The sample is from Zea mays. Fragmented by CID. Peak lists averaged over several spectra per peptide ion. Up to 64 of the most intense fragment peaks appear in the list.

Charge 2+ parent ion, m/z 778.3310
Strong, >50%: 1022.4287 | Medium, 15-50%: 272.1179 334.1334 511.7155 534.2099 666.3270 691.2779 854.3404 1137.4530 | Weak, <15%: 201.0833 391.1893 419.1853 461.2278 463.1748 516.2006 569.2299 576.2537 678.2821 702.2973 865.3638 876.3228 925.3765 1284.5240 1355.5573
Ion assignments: 201.0833 is b2 | 272.1179 is b3 | 334.1334 is internal AFD | 391.1893 is a4 | 419.1853 is b4 | 461.2278 is y4 | 463.1748 is internal EAFD | 511.7155 is y9^2 | 516.2006 is b5-H2O | 534.2099 is b5 | 569.2299 is y10^2 | 576.2537 is y5 | 678.2821 is y12^2 | 691.2779 is y6 | 702.2973 is b7 | 854.3404 is y7 | 865.3638 is b8 | 925.3765 is y8 | 1022.4287 is y9 | 1137.4530 is y10 | 1284.5240 is y11 | 1355.5573 is y12
Top hit: AEAFDPAYDDDAQK
How sure: 99%
PTMs: none; Monoisotopic mass: 1554.6474 Da; Bonds covered: 9 of 13; Species: Zea mays; Order taken from the database: A1-E2, D11-K14